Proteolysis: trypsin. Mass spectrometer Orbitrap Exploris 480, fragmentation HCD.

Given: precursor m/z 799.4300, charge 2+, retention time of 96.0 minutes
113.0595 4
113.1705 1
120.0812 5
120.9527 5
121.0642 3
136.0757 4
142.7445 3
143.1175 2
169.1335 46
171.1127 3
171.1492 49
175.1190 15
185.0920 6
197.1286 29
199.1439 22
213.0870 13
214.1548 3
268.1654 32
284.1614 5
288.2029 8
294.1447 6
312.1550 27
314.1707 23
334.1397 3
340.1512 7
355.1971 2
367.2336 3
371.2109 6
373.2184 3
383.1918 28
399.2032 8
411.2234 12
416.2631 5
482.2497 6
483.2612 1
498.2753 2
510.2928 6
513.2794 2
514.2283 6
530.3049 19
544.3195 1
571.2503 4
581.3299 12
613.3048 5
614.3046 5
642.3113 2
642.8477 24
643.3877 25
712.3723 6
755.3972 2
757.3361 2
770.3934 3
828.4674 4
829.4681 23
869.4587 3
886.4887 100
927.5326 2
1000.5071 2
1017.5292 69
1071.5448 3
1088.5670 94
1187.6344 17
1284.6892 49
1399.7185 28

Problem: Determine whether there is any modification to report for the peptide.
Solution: No, none.

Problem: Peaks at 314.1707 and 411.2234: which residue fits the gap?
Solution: With a residue mass of 97.0528, proline (P) matches the gap of 97.0527.

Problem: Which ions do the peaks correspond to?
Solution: 175.1190 (y1), 288.2029 (y2), 416.2631 (y3), 530.3049 (y4), 643.3877 (y5), 829.4681 (y6), 886.4887 (y7), 1017.5292 (y8), 1088.5670 (y9), 1187.6344 (y10), 1284.6892 (y11), 642.8477 (y11++), 1399.7185 (y12), 199.1439 (b2), 314.1707 (b3), 411.2234 (b4), 510.2928 (b5), 581.3299 (b6), 712.3723 (b7), 513.2794 (y4-NH3), 869.4587 (y7-NH3), 1000.5071 (y8-NH3), 1071.5448 (y9-NH3), 171.1492 (a2), 143.1175 (int VA-CO), 169.1335 (int PV-CO), 171.1127 (int VA), 185.0920 (int DP-CO), 197.1286 (int PV), 213.0870 (int DP), 268.1654 (int PVA), 312.1550 (int VDP), 383.1918 (int DPVA), 399.2032 (int PVAM), 642.3113 (int PVAMGW)

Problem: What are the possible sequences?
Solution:
1) VVDPVAMGWLNQLR (prob. 99%)

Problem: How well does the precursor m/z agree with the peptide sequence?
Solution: Calculated m/z 799.4296 implies an error of +0.5 ppm.

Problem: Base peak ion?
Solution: m/z 886.4887 is labelled y7, which refers to the last 7 residues (GWLNQLR), charge 1+.